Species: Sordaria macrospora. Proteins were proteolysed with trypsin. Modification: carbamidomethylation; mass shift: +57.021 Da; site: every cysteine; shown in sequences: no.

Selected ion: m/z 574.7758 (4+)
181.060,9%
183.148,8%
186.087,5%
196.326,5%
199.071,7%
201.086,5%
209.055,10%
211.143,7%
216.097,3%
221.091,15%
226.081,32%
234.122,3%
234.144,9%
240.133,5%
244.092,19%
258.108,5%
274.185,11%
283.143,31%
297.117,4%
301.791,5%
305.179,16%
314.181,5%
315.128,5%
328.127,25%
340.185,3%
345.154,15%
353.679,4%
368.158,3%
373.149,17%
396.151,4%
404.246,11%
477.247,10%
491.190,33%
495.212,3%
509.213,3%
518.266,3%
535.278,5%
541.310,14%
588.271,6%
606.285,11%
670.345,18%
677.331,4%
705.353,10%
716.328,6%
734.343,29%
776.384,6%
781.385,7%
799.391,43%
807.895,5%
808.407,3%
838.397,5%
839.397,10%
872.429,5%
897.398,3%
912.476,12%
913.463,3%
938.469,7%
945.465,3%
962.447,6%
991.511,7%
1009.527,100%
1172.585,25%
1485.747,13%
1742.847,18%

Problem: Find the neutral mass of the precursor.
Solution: M = (m/z − 1.00728) × 4 = 2295.074 Da.

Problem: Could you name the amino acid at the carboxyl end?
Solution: K, that is, lysine.

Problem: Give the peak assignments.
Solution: 183.148: internal PL-CO, 186.087: internal GQ, 201.086: internal AE, 211.143: internal PL, 216.097: a2, 221.091: internal YG, 226.081: b2-H2O, 234.144: y2, 244.092: b2, 258.108: internal GAE, 297.117: internal EGQ-H2O, 305.179: y3, 314.181: internal GQK, 315.128: internal EGQ, 340.185: internal PLE, 368.158: internal FYG, 373.149: b3-H2O, 396.151: internal EEH, 404.246: y4, 495.212: internal EEHV, 541.310: y5, 606.285: internal PLEEH, 670.345: y6, 705.353: internal PLEEHV, 781.385: y7-H2O, 799.391: y7, 807.895: y14++, 912.476: y8, 991.511: y9-H2O, 1009.527: y9, 1172.585: y10, 1485.747: y13, 1742.847: y16

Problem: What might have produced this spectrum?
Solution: ENFYGAEGQKYPLEEHVASK [high]

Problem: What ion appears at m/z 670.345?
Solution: m/z 670.345 is y6: the last 6 residues (EHVASK), charge 1+.

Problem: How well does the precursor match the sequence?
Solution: Taking 574.7775 as the calculated m/z, the error equals -2.9 ppm.